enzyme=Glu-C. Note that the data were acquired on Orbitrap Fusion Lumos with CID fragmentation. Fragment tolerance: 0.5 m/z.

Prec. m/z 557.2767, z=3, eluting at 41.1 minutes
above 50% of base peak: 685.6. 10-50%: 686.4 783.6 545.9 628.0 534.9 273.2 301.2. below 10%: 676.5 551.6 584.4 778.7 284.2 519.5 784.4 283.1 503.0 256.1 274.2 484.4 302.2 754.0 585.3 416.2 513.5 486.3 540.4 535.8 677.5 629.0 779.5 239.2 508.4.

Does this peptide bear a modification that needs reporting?
Nope.

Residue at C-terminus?
The residue is glutamate (E).

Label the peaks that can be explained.
mz,ion
273.2,a2 or y4^2
283.1,b2-H2O
284.2,b2-NH3
301.2,b2
416.2,b3
484.4,y8^2
486.3,b4-NH3
534.9,y9^2
628.0,y11^2
685.6,y12^2
778.7,y13^2

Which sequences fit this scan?
NWDSVTSTFSKLRE
Est. probability: 99%

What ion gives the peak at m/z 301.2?
Ion: b2. m/z: 301.2. Corresponds to the first 2 residues (NW), charge 1+.

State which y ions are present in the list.
y8, y9, y11, y12 and y13.

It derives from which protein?
Apolipoprotein A-I (APOA1, P02647), residues 73 to 86.